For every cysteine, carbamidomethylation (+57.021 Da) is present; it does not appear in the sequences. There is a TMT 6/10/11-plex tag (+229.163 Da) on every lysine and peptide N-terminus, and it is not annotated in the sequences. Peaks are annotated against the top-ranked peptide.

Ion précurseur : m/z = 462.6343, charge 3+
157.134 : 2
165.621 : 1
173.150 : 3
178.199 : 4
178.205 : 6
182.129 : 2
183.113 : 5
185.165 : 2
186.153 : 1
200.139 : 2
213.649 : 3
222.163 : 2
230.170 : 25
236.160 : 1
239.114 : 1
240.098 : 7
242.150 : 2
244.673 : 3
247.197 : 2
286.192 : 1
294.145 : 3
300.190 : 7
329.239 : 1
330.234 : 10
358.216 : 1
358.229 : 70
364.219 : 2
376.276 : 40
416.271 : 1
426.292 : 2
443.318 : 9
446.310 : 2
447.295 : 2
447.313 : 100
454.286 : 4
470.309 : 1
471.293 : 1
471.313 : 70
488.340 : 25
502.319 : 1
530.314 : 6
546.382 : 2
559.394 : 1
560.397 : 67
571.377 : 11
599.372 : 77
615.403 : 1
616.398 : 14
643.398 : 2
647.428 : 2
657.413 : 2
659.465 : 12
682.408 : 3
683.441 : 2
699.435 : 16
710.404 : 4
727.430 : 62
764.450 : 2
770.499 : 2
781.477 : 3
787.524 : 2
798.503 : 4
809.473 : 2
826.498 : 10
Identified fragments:
y1: 376.276
y2: 447.313
y3: 560.397
y4: 659.465
y4++: 330.234
y5: 787.524
b1: 358.229
b2: 471.313
b3: 599.372
b4: 727.430
b5: 826.498
y5-NH3: 770.499
b2-NH3: 454.286
b4-NH3: 710.404
b5-NH3: 809.473
a2: 443.318
a3: 571.377
a4: 699.435
a5: 798.503
LQ internal: 242.150
intact tag: 230.170
Potential peptides:
1. QLQQVIAK	firm, 99%
Chemical formula: C57[13C]8H114N14[15N]2O16
Precursor mass error: +0.2 ppm
Matched intensity: 81%
Bond coverage: 7 of 7
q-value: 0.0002
Observed mass: 1384.881 Da

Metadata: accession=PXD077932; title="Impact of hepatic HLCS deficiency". Sample origin: Mus musculus. Sample details: run type: fraction series; material: liver; genotype: Hlcs floxed; time: 24 h fasted; tmt mix: eGFP-injected control and iCre-injected Hlcs liver knockout; fraction: 10. The peptides come from proteins digested with trypsin. The measurements used Orbitrap Fusion Lumos as the mass spectrometer and HCD for fragmentation.